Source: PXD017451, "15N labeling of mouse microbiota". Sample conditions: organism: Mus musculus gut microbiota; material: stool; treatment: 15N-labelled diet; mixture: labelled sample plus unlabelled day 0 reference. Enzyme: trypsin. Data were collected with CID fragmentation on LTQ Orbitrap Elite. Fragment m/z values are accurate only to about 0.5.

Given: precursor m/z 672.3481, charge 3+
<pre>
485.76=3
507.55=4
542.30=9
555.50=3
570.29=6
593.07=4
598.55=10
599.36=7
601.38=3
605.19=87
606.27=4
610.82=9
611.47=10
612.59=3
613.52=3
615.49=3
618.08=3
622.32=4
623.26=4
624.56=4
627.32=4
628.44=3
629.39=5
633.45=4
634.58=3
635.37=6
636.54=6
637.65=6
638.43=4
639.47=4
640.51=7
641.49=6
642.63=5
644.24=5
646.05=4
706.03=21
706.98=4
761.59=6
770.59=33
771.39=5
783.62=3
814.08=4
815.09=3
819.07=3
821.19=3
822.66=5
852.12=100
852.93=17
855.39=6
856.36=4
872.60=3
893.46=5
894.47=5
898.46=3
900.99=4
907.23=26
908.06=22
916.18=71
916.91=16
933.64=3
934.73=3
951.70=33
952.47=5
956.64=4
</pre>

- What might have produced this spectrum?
  LAQYELTLLDWVEEHR (0.99)

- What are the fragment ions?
  * 542.30 = y8^2
* 570.29 = y4
* 598.55 = y9^2
* 605.19 = b5
* 606.27 = b5 iso1
* 706.03 = y11^2
* 770.59 = y12^2
* 852.12 = y13^2
* 855.39 = y6
* 856.36 = y6 iso1
* 916.18 = y14^2
* 951.70 = y15^2

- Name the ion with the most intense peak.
  The peak at m/z 852.12 is y13^2: the last 13 residues (YELTLLDWVEEHR), charge 2+.